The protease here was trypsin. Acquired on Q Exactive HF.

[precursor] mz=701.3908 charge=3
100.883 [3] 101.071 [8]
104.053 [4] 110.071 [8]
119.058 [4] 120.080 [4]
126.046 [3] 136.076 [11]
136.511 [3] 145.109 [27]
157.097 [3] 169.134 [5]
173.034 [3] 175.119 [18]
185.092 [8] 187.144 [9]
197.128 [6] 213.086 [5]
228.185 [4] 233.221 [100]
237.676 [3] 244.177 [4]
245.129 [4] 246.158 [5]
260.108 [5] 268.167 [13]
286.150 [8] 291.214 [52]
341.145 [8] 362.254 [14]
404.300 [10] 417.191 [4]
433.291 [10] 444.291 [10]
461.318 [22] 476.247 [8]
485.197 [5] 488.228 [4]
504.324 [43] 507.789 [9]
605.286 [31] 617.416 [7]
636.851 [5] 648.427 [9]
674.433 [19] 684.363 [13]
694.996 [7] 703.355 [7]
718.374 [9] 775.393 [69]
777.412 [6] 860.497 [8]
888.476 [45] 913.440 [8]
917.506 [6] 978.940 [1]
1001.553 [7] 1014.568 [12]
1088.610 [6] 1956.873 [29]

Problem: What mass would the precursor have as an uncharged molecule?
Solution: By the relation M = (m/z − 1.00728) × 3, M is 2101.151 Da.

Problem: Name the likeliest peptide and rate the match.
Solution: {"[+144.1021]-TTEELGLLSPDQGIAAAK[+144.1021]": "secure"}

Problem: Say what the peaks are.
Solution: 101.071 is imm(Q) | 145.109 is tag ion | 157.097 is internal SP-CO | 185.092 is internal SP | 213.086 is internal PD | 246.158 is b1+ | 291.214 is y1+ | 341.145 is internal PDQ | 362.254 is y2+ | 433.291 is y3+ | 476.247 is b3+ | 504.324 is y4+ | 507.789 is y9++ | 605.286 is b4+ | 617.416 is y5+ | 674.433 is y6+ | 718.374 is b5+ | 775.393 is b6+ | 888.476 is b7+ | 917.506 is y8+ | 1001.553 is b8+ | 1014.568 is y9+ | 1088.610 is b9+